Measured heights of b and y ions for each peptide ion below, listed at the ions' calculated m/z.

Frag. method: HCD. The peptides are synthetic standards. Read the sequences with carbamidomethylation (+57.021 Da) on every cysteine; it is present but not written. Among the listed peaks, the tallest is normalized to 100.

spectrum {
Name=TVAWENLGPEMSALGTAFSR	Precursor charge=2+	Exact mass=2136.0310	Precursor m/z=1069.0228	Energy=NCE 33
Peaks
175.12, 6 y1; 201.12, 14 b2;
262.15, 5 y2; 272.16, 14 b3;
409.22, 7 y3; 458.24, 6 b4;
480.26, 8 y4; 581.30, 5 y5;
587.28, 6 b5; 633.81, 1 y12 2+;
638.33, 22 y6; 701.33, 5 b6;
751.41, 10 y7; 814.41, 6 b7;
822.45, 9 y8; 871.43, 1 b8;
909.48, 18 y9; 1040.52, 13 y10;
1169.56, 3 y11; 1266.61, 56 y12;
1323.64, 100 y13; 1436.72, 14 y14;
1550.76, 15 y15; 1679.81, 5 y16
}

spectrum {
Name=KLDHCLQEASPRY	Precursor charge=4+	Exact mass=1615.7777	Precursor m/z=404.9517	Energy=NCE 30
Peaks
182.08, 9 y1; 218.12, 12 y3 2+;
261.64, 3 y4 2+; 327.66, 5 b5 2+;
338.18, 8 y2; 342.17, 2 b8 3+;
357.21, 2 b3; 384.20, 19 b6 2+;
394.86, 2 b10 3+; 435.24, 100 y3;
448.23, 55 b7 2+; 494.27, 6 b4;
512.75, 51 b8 2+; 522.27, 74 y4;
548.27, 14 b9 2+; 593.30, 12 y5;
654.30, 4 b5; 722.35, 2 y6;
767.39, 8 b6; 895.45, 3 b7
}

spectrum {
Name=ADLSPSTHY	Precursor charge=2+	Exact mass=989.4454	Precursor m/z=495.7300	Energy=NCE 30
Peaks
187.07, 24 b2; 300.16, 21 b3;
302.64, 27 y5 2+; 319.14, 23 y2;
346.16, 3 y6 2+; 387.19, 14 b4;
405.19, 3 b8 2+; 420.19, 7 y3;
507.22, 9 y4; 604.27, 100 y5;
691.30, 51 y6; 804.39, 16 y7;
919.42, 5 y8
}